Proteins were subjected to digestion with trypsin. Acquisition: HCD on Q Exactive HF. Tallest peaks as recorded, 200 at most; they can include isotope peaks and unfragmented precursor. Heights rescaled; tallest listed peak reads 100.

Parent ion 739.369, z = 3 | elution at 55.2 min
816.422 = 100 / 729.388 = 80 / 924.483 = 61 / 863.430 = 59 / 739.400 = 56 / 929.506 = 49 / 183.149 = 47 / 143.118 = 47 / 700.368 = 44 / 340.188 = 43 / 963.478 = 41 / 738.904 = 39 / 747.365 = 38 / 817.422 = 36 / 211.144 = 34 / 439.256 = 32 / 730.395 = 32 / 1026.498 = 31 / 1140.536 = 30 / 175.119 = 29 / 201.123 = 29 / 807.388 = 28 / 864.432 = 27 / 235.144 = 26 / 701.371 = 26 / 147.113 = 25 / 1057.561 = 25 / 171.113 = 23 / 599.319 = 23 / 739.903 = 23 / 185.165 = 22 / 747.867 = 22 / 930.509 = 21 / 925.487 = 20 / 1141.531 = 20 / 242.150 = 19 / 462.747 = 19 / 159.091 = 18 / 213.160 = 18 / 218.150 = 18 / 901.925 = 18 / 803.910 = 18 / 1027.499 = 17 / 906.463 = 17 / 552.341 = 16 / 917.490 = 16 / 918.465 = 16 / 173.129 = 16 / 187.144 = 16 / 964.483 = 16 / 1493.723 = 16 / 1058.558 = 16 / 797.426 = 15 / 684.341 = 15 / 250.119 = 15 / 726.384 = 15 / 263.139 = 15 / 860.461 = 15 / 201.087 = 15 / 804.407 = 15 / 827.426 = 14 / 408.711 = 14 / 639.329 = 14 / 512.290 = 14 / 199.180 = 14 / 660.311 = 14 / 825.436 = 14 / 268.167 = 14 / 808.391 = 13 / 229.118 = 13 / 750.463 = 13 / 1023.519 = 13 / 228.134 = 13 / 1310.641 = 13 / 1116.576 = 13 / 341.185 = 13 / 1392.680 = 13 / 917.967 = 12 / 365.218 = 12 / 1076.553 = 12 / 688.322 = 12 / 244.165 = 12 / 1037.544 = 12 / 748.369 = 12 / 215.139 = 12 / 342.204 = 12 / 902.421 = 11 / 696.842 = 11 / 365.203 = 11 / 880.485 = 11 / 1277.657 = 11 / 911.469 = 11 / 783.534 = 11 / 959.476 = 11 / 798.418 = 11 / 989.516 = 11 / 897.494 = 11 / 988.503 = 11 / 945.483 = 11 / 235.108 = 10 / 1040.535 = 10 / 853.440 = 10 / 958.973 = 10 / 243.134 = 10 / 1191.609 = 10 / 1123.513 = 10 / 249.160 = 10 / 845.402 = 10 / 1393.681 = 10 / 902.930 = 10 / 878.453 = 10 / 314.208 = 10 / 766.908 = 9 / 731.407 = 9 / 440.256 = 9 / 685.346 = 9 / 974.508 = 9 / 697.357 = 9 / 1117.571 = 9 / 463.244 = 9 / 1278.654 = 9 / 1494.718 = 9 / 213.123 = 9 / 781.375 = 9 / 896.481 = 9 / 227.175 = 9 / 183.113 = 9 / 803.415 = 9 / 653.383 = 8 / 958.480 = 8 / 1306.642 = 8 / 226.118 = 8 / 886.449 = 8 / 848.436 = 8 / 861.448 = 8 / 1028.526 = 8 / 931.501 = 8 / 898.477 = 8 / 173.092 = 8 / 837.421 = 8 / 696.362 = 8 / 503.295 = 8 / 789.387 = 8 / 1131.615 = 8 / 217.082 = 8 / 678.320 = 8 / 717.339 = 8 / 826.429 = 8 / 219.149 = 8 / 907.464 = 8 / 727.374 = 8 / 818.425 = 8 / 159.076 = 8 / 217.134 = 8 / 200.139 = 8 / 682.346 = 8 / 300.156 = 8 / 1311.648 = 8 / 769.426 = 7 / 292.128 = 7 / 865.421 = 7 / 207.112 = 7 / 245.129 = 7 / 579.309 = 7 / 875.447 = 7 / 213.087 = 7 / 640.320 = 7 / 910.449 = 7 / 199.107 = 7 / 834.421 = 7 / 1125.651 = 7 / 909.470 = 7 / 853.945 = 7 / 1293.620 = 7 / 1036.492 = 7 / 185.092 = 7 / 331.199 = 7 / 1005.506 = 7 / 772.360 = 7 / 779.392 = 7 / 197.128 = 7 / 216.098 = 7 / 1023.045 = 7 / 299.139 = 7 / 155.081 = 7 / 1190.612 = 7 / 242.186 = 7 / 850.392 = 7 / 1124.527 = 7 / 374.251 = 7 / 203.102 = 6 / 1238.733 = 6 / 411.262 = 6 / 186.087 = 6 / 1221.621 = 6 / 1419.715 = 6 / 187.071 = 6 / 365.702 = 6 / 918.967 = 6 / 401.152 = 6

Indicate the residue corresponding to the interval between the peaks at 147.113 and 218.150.
The match is alanine (A): gap 71.037, residue mass 71.037.

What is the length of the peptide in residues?
Number of residues: 19.

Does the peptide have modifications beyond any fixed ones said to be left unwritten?
None to report.

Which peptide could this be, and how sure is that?
LKDSTDFVGINYYTSFFAK
Estimated probability: 0.99

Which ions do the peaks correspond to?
{"147.113": "y1", "183.113": "y3++", "200.139": "y2-H2O", "201.123": "y2-NH3", "218.150": "y2", "242.186": "b2", "340.188": "b3-NH3", "365.218": "y3", "512.290": "y4", "599.319": "y5", "696.842": "y12-NH3++", "700.368": "y6", "701.371": "y6 isotope", "779.392": "a7", "807.388": "b7", "808.391": "b7 isotope", "863.430": "y7", "864.432": "y7 isotope", "906.463": "b8", "907.464": "b8 isotope", "963.478": "b9", "964.483": "b9 isotope", "1026.498": "y8", "1027.499": "y8 isotope", "1076.553": "b10", "1123.513": "y9-NH3", "1140.536": "y9", "1141.531": "y9 isotope", "1190.612": "b11", "1293.620": "y11-NH3", "1310.641": "y11", "1311.648": "y11 isotope", "1392.680": "y12-NH3", "1393.681": "y12-NH3 isotope"}

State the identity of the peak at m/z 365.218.
Identity of m/z 365.218: y3 - the last 3 residues (FAK), charge 1+.